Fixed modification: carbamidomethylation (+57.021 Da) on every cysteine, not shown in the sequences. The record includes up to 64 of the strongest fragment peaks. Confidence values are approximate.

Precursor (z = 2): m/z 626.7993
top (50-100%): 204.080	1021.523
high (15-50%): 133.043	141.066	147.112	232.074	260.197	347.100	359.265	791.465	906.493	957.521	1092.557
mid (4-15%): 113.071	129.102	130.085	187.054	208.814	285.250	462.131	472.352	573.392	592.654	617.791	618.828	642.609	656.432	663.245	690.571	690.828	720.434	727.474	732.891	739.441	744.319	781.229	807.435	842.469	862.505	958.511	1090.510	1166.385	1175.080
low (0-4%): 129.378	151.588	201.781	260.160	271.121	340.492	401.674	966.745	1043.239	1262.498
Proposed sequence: CADDAM[Oxidation]TLVLK
Estimated probability: 99%
Elemental formula: C51H89N13O19S2
Monoisotopic mass: 1251.5839 Da
Precursor mass error: +0.1 ppm
Bond coverage: 10 of 10
Protein match: Endoglin (ENG, P17813)
Order not fixed by the main ion series: none
Fragment ions: {"129.102": "y1-H2O", "130.085": "y1-NH3", "133.043": "a1", "147.112": "y1", "204.080": "a2", "232.074": "b2", "260.197": "y2", "347.100": "b3", "359.265": "y3", "462.131": "b4", "472.352": "y4", "573.392": "y5", "617.791": "prec-H2O++", "656.432": "y6-CH4SO", "720.434": "y6", "791.465": "y7", "906.493": "y8", "957.521": "y9-CH4SO", "1021.523": "y9", "1092.557": "y10"}

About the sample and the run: The sample originates from Homo sapiens. The peptides result from digestion with trypsin. MS2 fragmentation method: HCD.